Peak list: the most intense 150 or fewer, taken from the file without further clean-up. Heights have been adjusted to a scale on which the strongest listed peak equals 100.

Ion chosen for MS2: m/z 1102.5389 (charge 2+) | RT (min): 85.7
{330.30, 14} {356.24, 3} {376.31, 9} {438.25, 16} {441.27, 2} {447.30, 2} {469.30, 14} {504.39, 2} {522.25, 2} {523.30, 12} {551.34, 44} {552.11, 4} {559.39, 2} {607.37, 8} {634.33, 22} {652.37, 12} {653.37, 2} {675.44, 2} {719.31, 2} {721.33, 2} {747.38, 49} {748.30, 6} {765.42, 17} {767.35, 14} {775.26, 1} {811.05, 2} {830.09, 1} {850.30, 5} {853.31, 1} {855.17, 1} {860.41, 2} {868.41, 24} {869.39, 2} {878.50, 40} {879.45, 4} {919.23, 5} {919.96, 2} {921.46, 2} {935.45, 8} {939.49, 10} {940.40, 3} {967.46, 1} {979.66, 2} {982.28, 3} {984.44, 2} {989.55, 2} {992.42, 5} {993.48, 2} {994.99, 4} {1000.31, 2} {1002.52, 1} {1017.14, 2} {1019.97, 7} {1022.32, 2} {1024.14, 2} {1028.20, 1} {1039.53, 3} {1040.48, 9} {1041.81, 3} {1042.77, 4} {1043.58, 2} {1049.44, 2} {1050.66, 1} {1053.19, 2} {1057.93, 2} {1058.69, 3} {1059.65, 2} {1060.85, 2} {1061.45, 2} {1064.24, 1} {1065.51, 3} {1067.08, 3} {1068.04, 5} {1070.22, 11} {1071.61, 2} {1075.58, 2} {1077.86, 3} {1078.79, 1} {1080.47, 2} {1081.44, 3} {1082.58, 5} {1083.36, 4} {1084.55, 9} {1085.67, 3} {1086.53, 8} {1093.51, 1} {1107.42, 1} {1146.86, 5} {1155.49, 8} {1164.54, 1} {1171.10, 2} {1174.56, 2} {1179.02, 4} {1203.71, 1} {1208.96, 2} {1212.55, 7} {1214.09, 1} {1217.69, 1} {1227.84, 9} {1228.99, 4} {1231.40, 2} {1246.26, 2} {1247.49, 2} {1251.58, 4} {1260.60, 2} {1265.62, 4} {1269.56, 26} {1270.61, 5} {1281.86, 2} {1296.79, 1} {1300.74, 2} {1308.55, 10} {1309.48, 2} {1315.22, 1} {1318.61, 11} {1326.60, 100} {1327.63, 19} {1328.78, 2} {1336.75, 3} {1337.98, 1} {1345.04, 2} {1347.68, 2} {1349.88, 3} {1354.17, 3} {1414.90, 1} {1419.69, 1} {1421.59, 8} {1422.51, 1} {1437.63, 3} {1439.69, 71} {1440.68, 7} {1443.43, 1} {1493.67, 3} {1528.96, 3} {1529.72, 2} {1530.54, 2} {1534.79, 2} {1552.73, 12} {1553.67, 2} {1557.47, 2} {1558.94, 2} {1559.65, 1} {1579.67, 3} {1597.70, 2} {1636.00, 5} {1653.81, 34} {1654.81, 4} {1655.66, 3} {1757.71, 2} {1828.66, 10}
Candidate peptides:
1. [TMT6plex]-GC[Trioxidation]ITIIGGGDTATC[Carbamidomethyl]C[Carbamidomethyl]AK[TMT6plex]: 0.90
Formula: C83[13C]8H156N22[15N]2O32S3; Mass error: -2.6 ppm; Intensity explained: 69%; Protein match: Phosphoglycerate kinase 1 (PGK1, P00558); Protein's organism: Homo sapiens
Peaks accounted for:
ion	m/z
y1	376.31
y3	607.37
y4	767.35
y5	868.41
y6	939.49
y7	1040.48
y8	1155.49
y9	1212.55
y10	1269.56
y11	1326.60
y12	1439.69
y13	1552.73
y14	1653.81
b2	438.25
b3	551.34
b4	652.37
b5	765.42
b6	878.50
b7	935.45
b8	992.42
b9	1049.44
b11	1265.62
b12	1336.75
b13	1437.63
y10-H2O	1251.58
y11-H2O	1308.55
y12-H2O	1421.59
b4-H2O	634.33
b5-H2O	747.38
b6-H2O	860.41
b12-H2O	1318.61
b14-H2O	1579.67
a3	523.30
b4 M+1	653.37
b5-H2O M+1	748.30
y5 M+1	869.39
b6 M+1	879.45
y6 M+1	940.40
b8 M+1	993.48
y10 M+1	1270.61
y11-H2O M+1	1309.48
y11 M+1	1327.63
y12-H2O M+1	1422.51
y12 M+1	1440.68
y13 M+1	1553.67
y14 M+1	1654.81

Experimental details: Sample: Homo sapiens. Recorded for this sample: fraction: 2. Peptides were produced with trypsin as the protease. Instrument = Orbitrap Fusion Lumos; fragmentation = CID. MS2 resolution: low (0.5 m/z tolerance).